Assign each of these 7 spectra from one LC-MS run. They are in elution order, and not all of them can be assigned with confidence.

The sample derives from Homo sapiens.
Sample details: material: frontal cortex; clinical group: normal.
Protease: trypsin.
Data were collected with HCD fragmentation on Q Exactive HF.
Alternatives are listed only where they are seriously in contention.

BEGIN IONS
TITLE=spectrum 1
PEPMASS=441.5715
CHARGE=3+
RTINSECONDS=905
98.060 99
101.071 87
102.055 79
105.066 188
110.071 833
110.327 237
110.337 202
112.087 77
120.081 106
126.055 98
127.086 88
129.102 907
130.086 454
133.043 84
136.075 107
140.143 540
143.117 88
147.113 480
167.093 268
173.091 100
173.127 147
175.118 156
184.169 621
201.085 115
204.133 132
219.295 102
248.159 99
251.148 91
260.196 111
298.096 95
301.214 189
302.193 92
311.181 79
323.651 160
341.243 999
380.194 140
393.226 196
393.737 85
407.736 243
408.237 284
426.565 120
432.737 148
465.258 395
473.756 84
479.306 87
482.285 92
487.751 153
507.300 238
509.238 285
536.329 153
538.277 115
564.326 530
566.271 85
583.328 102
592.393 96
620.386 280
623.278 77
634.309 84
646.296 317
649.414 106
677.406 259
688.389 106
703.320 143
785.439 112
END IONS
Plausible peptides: unknown
Neutral mass: 1321.693 Da

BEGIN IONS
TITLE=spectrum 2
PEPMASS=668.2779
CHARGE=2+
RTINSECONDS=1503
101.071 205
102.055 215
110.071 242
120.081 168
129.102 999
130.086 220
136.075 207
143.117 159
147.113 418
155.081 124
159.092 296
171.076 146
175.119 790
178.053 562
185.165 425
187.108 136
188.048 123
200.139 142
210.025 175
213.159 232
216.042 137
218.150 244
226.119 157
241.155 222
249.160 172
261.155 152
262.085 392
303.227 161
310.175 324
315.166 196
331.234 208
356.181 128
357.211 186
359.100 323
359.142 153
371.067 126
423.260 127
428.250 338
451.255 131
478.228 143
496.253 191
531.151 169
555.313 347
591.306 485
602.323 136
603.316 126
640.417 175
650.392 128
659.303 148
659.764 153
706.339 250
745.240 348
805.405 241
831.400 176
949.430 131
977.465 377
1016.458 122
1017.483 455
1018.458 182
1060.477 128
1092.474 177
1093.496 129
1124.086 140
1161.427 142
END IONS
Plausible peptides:
* M(ox)NN(-nh3)GDVDLTSDR (more likely than not, 75%)
Neutral mass: 1334.541 Da
Fragment ions: {"175.119": "y(1)", "262.085": "b(2)", "359.100": "b(3)", "478.228": "y(4)", "531.151": "b(5)", "591.306": "y(5)", "659.764": "precursor-NH3++", "706.339": "y(6)", "745.240": "b(7)", "805.405": "y(7)", "977.465": "y(9)", "1161.427": "b(11)"}

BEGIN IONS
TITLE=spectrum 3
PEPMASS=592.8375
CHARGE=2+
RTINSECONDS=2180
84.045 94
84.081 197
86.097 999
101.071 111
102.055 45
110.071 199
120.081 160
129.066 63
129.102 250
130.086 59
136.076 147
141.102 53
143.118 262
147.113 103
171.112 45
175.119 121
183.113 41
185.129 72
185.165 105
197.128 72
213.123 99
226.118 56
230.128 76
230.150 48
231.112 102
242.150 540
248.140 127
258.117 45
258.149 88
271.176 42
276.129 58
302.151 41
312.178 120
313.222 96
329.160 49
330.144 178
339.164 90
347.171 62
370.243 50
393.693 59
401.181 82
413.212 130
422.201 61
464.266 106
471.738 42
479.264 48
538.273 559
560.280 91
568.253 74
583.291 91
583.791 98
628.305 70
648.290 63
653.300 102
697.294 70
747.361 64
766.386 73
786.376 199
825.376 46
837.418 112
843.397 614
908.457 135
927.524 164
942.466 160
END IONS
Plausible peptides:
* (cam)-LSPQAVNSIAK (less likely, 35%)
Neutral mass: 1183.660 Da
Fragment ions: {"84.045": "Imm-Q-NH3", "84.081": "Imm-K-NH3", "86.097": "Imm-L/I", "101.071": "Imm-Q", "129.102": "y(1)-H2O", "130.086": "y(1)-NH3", "143.118": "a(1)", "147.113": "y(1)", "171.112": "b(1)", "230.150": "a(2)", "313.222": "y(3)-H2O", "413.212": "internal QAVN", "464.266": "y(9)++", "927.524": "y(9)"}

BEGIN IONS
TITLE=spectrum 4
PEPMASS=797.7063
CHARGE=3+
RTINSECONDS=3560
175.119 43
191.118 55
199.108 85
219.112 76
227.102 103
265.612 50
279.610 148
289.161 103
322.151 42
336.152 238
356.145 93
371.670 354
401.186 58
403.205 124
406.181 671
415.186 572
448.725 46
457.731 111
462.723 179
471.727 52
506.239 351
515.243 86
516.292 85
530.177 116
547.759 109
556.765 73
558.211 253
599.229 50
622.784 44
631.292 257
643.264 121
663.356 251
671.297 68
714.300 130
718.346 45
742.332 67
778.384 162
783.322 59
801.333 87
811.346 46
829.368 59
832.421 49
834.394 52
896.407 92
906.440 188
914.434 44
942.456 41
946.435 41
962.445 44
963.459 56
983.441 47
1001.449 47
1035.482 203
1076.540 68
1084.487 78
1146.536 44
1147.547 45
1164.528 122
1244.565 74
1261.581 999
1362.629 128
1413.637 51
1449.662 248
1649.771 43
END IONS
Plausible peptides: none found
Neutral mass: 2390.097 Da

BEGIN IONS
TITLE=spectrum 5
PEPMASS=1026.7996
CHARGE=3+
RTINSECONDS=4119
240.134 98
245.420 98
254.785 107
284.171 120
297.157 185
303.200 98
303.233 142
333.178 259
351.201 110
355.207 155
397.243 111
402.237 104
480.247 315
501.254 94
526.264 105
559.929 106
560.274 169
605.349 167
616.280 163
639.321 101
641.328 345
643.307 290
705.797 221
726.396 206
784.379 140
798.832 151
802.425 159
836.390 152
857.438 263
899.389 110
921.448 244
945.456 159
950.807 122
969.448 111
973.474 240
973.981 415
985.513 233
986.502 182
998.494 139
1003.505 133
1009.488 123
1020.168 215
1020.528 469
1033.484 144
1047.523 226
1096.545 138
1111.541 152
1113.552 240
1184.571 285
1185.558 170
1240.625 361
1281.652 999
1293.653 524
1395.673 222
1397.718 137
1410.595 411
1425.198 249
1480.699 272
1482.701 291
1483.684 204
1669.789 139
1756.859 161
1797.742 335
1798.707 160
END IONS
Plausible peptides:
* C(cam)QVKDHEDSSLQ(-nh3)WSNPAQQTLYFGEK (less likely, 20%)
* C(cam)Q(-nh3)VKDHEDSSLQWSNPAQQTLYFGEK (less likely, 20%)
Neutral mass: 3077.377 Da
Fragment ions (top candidate): {"297.157": "internal PAQ", "333.178": "y(3)", "480.247": "y(4)", "526.264": "internal PAQQT", "641.328": "y(11)++", "643.307": "y(5)", "705.797": "b(12)++", "798.832": "b(13)++", "857.438": "y(7)", "899.389": "b(15)++", "985.513": "y(8)", "1096.545": "y(9)-NH3", "1113.552": "y(9)", "1184.571": "y(10)", "1281.652": "y(11)", "1395.673": "y(12)", "1410.595": "b(12)", "1482.701": "y(13)", "1797.742": "b(15)"}

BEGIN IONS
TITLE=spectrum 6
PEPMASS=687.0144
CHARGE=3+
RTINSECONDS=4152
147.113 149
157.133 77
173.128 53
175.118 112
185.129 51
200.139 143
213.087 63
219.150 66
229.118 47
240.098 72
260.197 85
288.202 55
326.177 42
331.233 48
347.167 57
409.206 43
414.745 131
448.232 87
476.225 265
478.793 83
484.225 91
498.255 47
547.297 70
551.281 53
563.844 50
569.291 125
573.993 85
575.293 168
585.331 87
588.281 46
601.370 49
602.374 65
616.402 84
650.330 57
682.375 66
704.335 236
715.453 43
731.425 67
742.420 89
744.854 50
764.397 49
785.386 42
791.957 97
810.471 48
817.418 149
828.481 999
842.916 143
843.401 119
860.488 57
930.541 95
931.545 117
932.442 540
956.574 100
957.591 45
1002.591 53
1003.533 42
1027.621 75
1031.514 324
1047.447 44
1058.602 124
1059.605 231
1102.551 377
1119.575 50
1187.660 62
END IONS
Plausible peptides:
* VFQPVAELKDQTDFEHR (more likely than not, 70%)
Neutral mass: 2058.021 Da
Fragment ions: {"175.118": "y(1)", "219.150": "a(2)", "588.281": "y(4)", "744.854": "y(12)++", "785.386": "y(13)-H2O++", "842.916": "y(14)++", "1047.447": "y(8)"}

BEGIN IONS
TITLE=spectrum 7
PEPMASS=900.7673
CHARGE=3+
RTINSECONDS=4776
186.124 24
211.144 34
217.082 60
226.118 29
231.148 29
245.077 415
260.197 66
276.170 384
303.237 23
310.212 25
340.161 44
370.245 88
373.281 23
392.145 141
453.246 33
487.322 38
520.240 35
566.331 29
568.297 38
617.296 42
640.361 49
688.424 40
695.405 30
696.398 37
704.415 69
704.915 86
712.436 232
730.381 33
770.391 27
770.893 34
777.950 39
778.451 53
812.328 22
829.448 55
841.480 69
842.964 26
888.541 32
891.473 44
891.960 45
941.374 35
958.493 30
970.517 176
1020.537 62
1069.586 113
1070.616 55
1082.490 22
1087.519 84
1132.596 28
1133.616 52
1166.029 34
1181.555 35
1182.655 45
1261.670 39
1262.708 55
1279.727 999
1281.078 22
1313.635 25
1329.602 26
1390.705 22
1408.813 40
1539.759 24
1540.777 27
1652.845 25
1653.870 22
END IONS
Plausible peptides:
* (cam)-KAIPPGC(cam)GDEVEEEDESILDTVIK (less likely, 30%)
* K(cam)AIPPGC(cam)GDEVEEEDESILDTVIK (less likely, 10%)
Neutral mass: 2699.280 Da
Fragment ions (top candidate): {"186.124": "b(1)", "260.197": "y(2)", "370.245": "b(3)", "688.424": "y(6)", "888.541": "y(8)", "1082.490": "b(10)", "1132.596": "y(10)", "1166.029": "y(21)++", "1181.555": "b(11)", "1390.705": "y(12)"}